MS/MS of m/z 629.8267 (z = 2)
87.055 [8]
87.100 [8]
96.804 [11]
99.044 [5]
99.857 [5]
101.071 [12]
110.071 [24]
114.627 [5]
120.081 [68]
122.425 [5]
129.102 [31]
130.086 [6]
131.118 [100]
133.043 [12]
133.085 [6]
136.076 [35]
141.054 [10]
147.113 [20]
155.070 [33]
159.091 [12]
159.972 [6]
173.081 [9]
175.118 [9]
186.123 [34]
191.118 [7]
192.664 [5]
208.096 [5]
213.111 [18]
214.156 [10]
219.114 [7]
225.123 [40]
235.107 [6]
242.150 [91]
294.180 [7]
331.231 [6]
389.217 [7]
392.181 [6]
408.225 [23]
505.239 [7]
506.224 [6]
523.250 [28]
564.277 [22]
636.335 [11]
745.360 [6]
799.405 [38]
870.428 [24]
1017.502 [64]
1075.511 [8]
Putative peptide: LQFAYLDNFK
Confidence in the match: 0.99
Other contenders: nothing close
PTMs: none | Monoisotopic mass: 1257.6394 Da | Share of listed intensity explained: 63% | Backbone bonds with an ion: 8 of 9 | Protein: Contactin-4 (CNTN4, Q8IWV2) | Position in protein: 116-125 | Taxon: Homo sapiens | Neutral mass: 1257.639 Da | Residues the ladder does not order: L1-Q2
What each peak is: 147.113 y1 +K, 294.180 y2 +F, 408.225 y3 +N, 523.250 y4 +D, 636.335 y5 +L, 799.405 y6 +Y, 870.428 y7 +A, 1017.502 y8 +F, 242.150 b2 +LQ, 389.217 b3 +F, 129.102 y1-H2O, 130.086 y1-NH3, 505.239 y4-H2O, 506.224 y4-NH3, 564.277 y9-H2O++, 225.123 b2-NH3, 214.156 a2, 191.118 int. FA-CO, 219.114 int. FA, 235.107 int. AY, 392.181 int. YLD, 87.055 N immonium, 101.071 Q immonium, 120.081 F immonium, 136.076 Y immonium

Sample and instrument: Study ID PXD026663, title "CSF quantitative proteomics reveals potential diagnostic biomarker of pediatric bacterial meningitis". Sample origin: Homo sapiens. The sample: material: cerebrospinal fluid. The peptides come from proteins digested with trypsin. Instrument = Q Exactive. Note that fragments of known charge are reported as if singly charged.